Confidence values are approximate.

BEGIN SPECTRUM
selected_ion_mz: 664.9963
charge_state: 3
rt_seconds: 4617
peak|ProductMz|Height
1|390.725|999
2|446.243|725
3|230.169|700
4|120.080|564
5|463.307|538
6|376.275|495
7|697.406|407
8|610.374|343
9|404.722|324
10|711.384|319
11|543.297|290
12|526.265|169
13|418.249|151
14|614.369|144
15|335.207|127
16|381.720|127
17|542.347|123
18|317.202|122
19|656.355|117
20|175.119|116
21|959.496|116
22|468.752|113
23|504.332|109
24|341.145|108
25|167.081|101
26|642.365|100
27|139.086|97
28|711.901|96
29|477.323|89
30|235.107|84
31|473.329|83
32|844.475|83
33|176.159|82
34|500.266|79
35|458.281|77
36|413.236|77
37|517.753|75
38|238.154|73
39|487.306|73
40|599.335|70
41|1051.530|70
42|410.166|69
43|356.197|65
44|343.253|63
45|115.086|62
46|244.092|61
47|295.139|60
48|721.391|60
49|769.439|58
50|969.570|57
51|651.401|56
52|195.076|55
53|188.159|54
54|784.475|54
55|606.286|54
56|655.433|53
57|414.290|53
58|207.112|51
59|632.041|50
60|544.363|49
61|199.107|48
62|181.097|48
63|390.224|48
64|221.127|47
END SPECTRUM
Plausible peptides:
* [+229.1629]-SEPVS[+79.9663]PQDFSFSK[+229.1629] (very strong, 99%)
PTMs: a TMT 6/10/11-plex tag on the N-terminus, phosphorylation on S5 and a TMT 6/10/11-plex tag on K13; Formula: C81[13C]8H136N17[15N]2O30P; Calculated monoisotopic mass: 1991.9647 Da; Matched intensity: 55%; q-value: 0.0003; Species: Homo sapiens; Observed mass: 1991.967 Da; Order not fixed by the main ion series: S5-Q7
Fragment matches: b2 = 446.243, intact tag = 230.169, imm F = 120.080, y2 = 463.307, y1 = 376.275, y4 = 697.406, y3 = 610.374, b5-98 = 711.384, b3 = 543.297, a2 = 418.249, a4 = 614.369, b1 = 317.202, y6 = 959.496, int(PQD) = 341.145, b4 = 642.365, int(FS) = 235.107, y5 = 844.475, b8-98 = 1051.530, int(QD) = 244.092, int(FS-28) = 207.112

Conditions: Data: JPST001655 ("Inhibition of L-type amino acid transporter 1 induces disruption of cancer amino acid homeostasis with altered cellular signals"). The sample originates from Homo sapiens. Sample conditions: material: biliary tract cancer cells; strain: KKU-213; time: 30 min; extract: Fe(III)-IMAC phosphopeptide enrichment. The proteins were cleaved with trypsin. MS/MS acquired on Q Exactive.